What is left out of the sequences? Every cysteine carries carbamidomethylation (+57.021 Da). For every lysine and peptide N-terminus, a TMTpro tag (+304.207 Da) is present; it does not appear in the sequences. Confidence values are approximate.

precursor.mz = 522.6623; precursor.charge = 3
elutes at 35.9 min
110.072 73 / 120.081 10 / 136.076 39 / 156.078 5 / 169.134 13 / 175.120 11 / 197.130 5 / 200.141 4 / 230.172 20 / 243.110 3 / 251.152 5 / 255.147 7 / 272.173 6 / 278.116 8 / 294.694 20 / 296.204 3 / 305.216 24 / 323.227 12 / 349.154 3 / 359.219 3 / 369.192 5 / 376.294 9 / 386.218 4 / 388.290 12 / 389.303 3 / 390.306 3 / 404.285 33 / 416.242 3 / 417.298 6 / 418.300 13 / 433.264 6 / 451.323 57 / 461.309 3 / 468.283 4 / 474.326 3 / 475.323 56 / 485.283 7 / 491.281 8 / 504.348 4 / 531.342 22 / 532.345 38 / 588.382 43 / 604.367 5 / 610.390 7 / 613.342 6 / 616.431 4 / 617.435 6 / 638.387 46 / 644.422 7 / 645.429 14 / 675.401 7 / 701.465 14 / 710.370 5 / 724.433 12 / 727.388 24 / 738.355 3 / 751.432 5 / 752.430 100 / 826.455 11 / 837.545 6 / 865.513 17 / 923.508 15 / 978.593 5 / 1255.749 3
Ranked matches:
- VAYNILHK	high, 99%
Intensity explained: 61%; Backbone bonds with an ion: 7 of 7; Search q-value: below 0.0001; From protein: Disco interacting protein 2 homolog C (Dip2c, E9PWR4); Neutral mass: 1564.965 Da; Order taken from the database: none
Peaks accounted for:
110.072 73 = immonium H / 120.081 10 = n/a / 136.076 39 = immonium Y / 156.078 5 = n/a / 169.134 13 = n/a / 175.120 11 = n/a / 197.130 5 = n/a / 200.141 4 = n/a / 230.172 20 = n/a / 243.110 3 = n/a / 251.152 5 = LH internal / 255.147 7 = n/a / 272.173 6 = n/a / 278.116 8 = YN internal / 294.694 20 = y2^2 / 296.204 3 = n/a / 305.216 24 = intact tag / 323.227 12 = n/a / 349.154 3 = AYN internal / 359.219 3 = n/a / 369.192 5 = n/a / 376.294 9 = a1 / 386.218 4 = n/a / 388.290 12 = n/a / 389.303 3 = n/a / 390.306 3 = n/a / 404.285 33 = b1 / 416.242 3 = n/a / 417.298 6 = n/a / 418.300 13 = n/a / 433.264 6 = n/a / 451.323 57 = y1 / 461.309 3 = n/a / 468.283 4 = n/a / 474.326 3 = n/a / 475.323 56 = b2 / 485.283 7 = n/a / 491.281 8 = n/a / 504.348 4 = n/a / 531.342 22 = n/a / 532.345 38 = n/a / 588.382 43 = y2 / 604.367 5 = n/a / 610.390 7 = a3 / 613.342 6 = n/a / 616.431 4 = n/a / 617.435 6 = n/a / 638.387 46 = b3 / 644.422 7 = n/a / 645.429 14 = n/a / 675.401 7 = n/a / 701.465 14 = y3 / 710.370 5 = n/a / 724.433 12 = a4 / 727.388 24 = n/a / 738.355 3 = n/a / 751.432 5 = n/a / 752.430 100 = b4 / 826.455 11 = n/a / 837.545 6 = n/a / 865.513 17 = b5 / 923.508 15 = n/a / 978.593 5 = b6 / 1255.749 3 = n/a

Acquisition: Taxonomy: Mus musculus. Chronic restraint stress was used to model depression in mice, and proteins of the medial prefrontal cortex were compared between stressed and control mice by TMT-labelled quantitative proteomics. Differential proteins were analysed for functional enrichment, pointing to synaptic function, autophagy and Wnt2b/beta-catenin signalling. The protease used was trypsin. Mass spectrometer used: Orbitrap Fusion Lumos.